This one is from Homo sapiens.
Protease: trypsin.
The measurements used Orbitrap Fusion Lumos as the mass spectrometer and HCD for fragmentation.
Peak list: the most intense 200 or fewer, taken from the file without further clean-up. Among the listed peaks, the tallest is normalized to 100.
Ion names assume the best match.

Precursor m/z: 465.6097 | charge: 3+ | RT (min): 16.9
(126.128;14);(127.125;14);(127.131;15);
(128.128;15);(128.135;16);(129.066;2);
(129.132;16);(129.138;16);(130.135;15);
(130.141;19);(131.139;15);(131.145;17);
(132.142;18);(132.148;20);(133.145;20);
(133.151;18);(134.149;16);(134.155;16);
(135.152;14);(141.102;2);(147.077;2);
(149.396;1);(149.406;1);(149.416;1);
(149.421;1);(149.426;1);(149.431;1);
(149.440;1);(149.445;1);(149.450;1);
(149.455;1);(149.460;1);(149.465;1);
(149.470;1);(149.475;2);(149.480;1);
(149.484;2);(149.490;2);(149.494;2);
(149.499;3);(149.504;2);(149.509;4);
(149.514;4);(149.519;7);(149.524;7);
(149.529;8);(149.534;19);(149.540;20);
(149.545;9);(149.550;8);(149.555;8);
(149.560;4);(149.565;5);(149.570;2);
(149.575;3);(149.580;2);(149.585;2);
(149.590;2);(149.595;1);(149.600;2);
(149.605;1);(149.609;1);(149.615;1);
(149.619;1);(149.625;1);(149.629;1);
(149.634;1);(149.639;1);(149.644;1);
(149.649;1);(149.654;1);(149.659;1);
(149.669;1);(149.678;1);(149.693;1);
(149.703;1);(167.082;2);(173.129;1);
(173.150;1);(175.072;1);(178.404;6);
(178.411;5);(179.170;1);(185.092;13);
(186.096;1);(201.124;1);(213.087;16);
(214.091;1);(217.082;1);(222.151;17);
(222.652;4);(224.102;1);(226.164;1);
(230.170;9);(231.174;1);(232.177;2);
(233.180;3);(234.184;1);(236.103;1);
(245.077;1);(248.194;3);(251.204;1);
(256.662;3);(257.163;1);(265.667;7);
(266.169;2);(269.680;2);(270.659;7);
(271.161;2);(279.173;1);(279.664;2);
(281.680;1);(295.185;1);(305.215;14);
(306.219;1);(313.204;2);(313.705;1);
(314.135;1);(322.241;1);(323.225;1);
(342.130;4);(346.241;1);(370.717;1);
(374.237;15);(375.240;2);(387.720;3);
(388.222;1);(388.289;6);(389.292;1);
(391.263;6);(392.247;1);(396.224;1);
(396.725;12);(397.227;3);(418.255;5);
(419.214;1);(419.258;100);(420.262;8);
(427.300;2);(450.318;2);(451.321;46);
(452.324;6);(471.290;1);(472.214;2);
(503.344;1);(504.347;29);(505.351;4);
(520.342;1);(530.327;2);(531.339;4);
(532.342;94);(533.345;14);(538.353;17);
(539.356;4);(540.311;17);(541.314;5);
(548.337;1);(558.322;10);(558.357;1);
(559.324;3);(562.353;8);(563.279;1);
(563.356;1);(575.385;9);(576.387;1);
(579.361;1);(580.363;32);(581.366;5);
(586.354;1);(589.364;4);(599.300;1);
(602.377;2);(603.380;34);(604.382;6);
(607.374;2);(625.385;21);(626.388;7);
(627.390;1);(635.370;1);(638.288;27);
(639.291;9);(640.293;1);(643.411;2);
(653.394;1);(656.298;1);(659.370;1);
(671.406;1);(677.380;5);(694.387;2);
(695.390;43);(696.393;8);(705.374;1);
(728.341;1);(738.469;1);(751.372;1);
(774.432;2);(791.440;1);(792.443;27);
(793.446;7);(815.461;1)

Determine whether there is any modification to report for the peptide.
Yes. Mods: a TMTpro tag on the N-terminus and a TMTpro tag on K7.

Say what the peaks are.
- 419.258: b1
- 532.342: b2
- 451.321: y1
- 695.390: y3
- 603.380: b3
- 580.363: y2
- 504.347: a2
- 792.443: y4
- 132.148: reporter ion
- 133.145: reporter ion
- 130.141: reporter ion
- 133.151: reporter ion
- 132.142: reporter ion
- 131.145: reporter ion
- 129.132: reporter ion
- 129.138: reporter ion
- 134.155: reporter ion
- 128.135: reporter ion
- 134.149: reporter ion
- 213.087: internal PD
- 127.131: reporter ion
- 130.135: reporter ion
- 131.139: reporter ion
- 128.128: reporter ion
- 126.128: reporter ion
- 127.125: reporter ion
- 135.152: reporter ion
- 305.215: cleaved tag
- 533.345: b2 13C
- 185.092: internal PD-CO
- 396.725: y4++
- 575.385: a3
- 420.262: b1 13C
- 696.393: y3 13C
- 562.353: y2-H2O
- 793.446: y4 13C
- 452.324: y1 13C
- 604.382: b3 13C
- 391.263: a1
- 677.380: y3-H2O
- 581.366: y2 13C
- 342.130: internal PDE
- 505.351: a2 13C
- 397.227: y4++ 13C
- 387.720: y4-H2O++
- 774.432: y4-H2O
- 281.680: y2-H2O++
- 576.387: a3 13C
- 388.222: y4-H2O++ 13C
- 563.356: y2-H2O 13C
- 245.077: internal DE
- 186.096: internal PD-CO 13C
- 214.091: internal PD 13C
- 586.354: b3-NH3
- 226.164: y1++
- 217.082: internal DE-CO
- 815.461: b5
- 306.219: cleaved tag 13C

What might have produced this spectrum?
(tmtpro)-NLAPDEK(tmtpro)
Est. probability: 99%
Next best: nothing close